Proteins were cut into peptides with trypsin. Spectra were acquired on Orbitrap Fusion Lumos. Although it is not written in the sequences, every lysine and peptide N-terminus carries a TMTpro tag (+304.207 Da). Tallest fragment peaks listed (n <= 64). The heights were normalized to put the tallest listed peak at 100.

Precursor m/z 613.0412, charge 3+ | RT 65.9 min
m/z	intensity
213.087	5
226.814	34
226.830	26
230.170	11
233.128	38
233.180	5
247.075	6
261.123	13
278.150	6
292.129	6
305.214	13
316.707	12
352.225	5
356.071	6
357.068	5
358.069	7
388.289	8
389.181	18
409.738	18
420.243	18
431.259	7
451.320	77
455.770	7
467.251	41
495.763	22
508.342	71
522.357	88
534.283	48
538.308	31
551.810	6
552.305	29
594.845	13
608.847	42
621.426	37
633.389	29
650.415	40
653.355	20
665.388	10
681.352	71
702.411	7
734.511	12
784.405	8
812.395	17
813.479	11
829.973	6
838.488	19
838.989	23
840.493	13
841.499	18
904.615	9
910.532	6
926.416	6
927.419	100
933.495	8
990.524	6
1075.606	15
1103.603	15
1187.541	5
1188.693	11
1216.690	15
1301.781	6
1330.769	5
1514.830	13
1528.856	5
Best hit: RLEDDGILIGK
P(correct): 50%
Runners-up: RLEDDGILLGK 50%
Mass alone cannot separate the I and L versions.
Measured neutral mass: 1836.102 Da
Annotated peaks under the best match: 451.320 y1+; 508.342 y2+; 621.426 y3+; 734.511 y4+; 904.615 y6+; 352.225 b3++; 409.738 b4++; 933.495 b5+; 467.251 b5++; 990.524 b6+; 495.763 b6++; 1103.603 b7+; 552.305 b7++; 1216.690 b8+; 608.847 b8++; 665.388 b9++; 1075.606 a7+; 1188.693 a8+; 305.214 tag ion
Probable second peptide in the scan: DNFMDPYQAK/3 at m/z 612.99, with 522.357 y2+; 534.283 b2+; 650.415 y3+; 681.352 b3+; 812.395 b4+; 813.479 y4+; 910.532 y5+; 927.419 b5+; 1187.541 b7+